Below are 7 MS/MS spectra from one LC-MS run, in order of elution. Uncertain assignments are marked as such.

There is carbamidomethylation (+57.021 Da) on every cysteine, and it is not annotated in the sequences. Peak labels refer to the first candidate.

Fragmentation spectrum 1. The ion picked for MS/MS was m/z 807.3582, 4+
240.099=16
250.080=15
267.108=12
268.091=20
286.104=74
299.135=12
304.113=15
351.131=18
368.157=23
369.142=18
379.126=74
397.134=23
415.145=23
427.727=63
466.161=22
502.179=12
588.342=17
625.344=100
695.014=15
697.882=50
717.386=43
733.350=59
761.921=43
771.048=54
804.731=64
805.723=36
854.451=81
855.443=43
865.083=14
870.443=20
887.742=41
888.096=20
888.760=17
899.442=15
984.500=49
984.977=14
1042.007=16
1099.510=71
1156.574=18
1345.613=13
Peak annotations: y7 (854.451) | b3-H2O (286.104) | y20²⁺ (1099.510) | y22³⁺ (804.731) | y7²⁺ (427.727) | y20³⁺ (733.350) | y21³⁺ (771.048) | y13²⁺ (697.882) | y18²⁺ (984.500) | y6 (717.386) | y14²⁺ (761.921) | b4-H2O (415.145) | y5 (588.342) | y19²⁺ (1042.007) | y19³⁺ (695.014) | b3 (304.113) | y24-NH3²⁺ (1345.613) | b5-H2O (502.179) | HE internal (267.108)
Top hit: ESSESS[+79.9663]QTIDDNDSEKGGGQLKHENTVVR (0.30); else ESSESSQT[+79.9663]IDDNDSEKGGGQLKHENTVVR (0.30); else ESSES[+79.9663]SQTIDDNDSEKGGGQLKHENTVVR (0.10); else ES[+79.9663]SESSQTIDDNDSEKGGGQLKHENTVVR (0.10)
These differ only in where the modification sits.
Precursor neutral mass: 3225.404 Da

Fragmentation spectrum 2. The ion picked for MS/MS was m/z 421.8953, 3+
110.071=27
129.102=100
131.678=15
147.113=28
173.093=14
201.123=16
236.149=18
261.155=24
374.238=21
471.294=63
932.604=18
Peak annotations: y1-H2O (129.102) | y4 (471.294) | y1 (147.113) | y2 (261.155) | y3 (374.238) | y4²⁺ (236.149) | b2 (201.123)
Top hit: ISKS[+79.9663]PSIPLNK (0.75); else ISKSPS[+79.9663]IPLNK (0.20)
These differ only in where the modification sits.
Source protein: Protein unc-80 (unc-80, Q9XV66); Residues: 3147-3157; Precursor neutral mass: 1262.664 Da

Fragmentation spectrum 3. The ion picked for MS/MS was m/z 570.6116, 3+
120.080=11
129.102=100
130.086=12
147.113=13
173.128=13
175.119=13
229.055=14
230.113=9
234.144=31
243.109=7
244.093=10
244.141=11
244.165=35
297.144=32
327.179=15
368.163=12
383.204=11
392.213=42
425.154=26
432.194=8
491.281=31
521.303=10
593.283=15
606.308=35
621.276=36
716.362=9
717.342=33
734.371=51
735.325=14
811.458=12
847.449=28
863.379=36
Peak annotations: y1-H2O (129.102) | y7 (734.371) | y4 (392.213) | b7 (863.379) | b5 (621.276) | y6 (606.308) | y7-NH3 (717.342) | y5 (491.281) | y2 (234.144) | y8 (847.449) | b3 (425.154) | b3-H3PO4 (327.179) | a5 (593.283) | b6 (735.325) | y1 (147.113) | y1-NH3 (130.086) | b6²⁺ (368.163) | b7-H3PO4²⁺ (383.204) | b2 (244.141) | QD internal (244.093) | y7-H2O (716.362) | b7²⁺ (432.194) | NQ internal (243.109)
Top hit: SRT[+79.9663]PVNQLQDVSASK (0.95)
Modified residues: phosphorylation on T3; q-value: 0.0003; Source protein: Kettin homolog (ketn-1, V6CLP5); Residues: 920-934; Precursor neutral mass: 1708.813 Da

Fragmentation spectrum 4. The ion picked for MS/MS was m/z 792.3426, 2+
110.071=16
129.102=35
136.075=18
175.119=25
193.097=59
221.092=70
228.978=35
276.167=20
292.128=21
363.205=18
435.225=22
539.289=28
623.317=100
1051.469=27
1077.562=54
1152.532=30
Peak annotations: y5 (623.317) | b2 (221.092) | a2 (193.097) | y11-H3PO4 (1152.532) | y1 (175.119) | b4 (435.225) | y2 (276.167) | imm(Y) (136.075)
Top hit: GYITSSNAS[+79.9663]PSYTR (0.65); else GYITSS[+79.9663]NASPSYTR (0.10); else GYITS[+79.9663]SNASPSYTR (0.10)
These differ only in where the modification sits.
Source protein: Protein kinase domain-containing protein (unc-82, H2KYA5); Residues: 1391-1404; Precursor neutral mass: 1582.671 Da

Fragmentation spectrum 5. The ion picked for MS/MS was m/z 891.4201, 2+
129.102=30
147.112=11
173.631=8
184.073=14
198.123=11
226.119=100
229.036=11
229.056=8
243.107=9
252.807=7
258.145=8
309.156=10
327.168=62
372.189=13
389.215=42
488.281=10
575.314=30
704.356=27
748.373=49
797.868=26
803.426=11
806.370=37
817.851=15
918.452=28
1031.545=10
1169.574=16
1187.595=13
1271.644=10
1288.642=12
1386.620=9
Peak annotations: PQ internal (226.119) | PQT internal (327.168) | y3 (389.215) | y14²⁺ (806.370) | y1-H2O (129.102) | y5 (575.314) | y8 (918.452) | y6 (704.356) | y11-H3PO4 (1187.595) | y3-NH3 (372.189) | y12-H3PO4 (1288.642) | y7 (803.426) | y1 (147.112) | PQ-CO internal (198.123) | y4 (488.281) | y9 (1031.545) | PQT-H2O internal (309.156) | y12 (1386.620) | NQ internal (243.107) | y2-NH3 (258.145)
Top hit: VAPQTS[+79.9663]SIDVESVNQK (0.55); else VAPQTSS[+79.9663]IDVESVNQK (0.35); else VAPQT[+79.9663]SSIDVESVNQK (0.05)
These differ only in where the modification sits.
Source protein: FHA domain-containing protein (edc-4, A0A8S4QCB9); Residues: 514-529; Precursor neutral mass: 1780.826 Da

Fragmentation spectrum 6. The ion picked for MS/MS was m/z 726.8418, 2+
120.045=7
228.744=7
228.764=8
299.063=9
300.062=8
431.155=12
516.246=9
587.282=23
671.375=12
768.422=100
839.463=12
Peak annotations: y8 (768.422) | b6-H3PO4 (587.282) | y9 (839.463) | y7 (671.375) | b5-H3PO4 (516.246)
Top hit: LS[+79.9663]GEFAPPPVSSGK (0.60)
Precursor neutral mass: 1451.669 Da

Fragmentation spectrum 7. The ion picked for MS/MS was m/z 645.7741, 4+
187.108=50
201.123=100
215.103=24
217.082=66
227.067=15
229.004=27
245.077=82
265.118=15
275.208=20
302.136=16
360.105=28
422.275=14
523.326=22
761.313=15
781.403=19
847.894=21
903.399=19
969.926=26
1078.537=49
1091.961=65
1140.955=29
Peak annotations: b2 (201.123) | DE internal (245.077) | DE-CO internal (217.082) | y18-H3PO4²⁺ (1091.961) | SV internal (187.108) | y9-H3PO4 (1078.537) | y18²⁺ (1140.955) | DED internal (360.105) | y16-H3PO4²⁺ (969.926) | VD internal (215.103) | y4 (523.326) | y14-H3PO4²⁺ (847.894) | y2 (275.208) | y6 (781.403) | SVD internal (302.136) | DE-H2O internal (227.067) | y3 (422.275)
Top hit: LSVDEDEDEDEKS[+79.9663]LDEETFKK (0.90)
Modified residues: phosphorylation on S13; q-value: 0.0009; Source protein: FYVE-type domain-containing protein (zfyv-19, Q21938); Residues: 328-348; Precursor neutral mass: 2579.067 Da

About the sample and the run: The sample comes from Caenorhabditis elegans. Sample details: material: whole animals, neuronal proteins labelled by TurboID; genotype: pan-neuronal pkc-1(A160E) gain of function; pan-neuronal TurboID; time: young adult; extract: streptavidin-enriched proteins, phosphopeptides. The enzyme used for digestion was trypsin. Acquired on Q Exactive HF with HCD.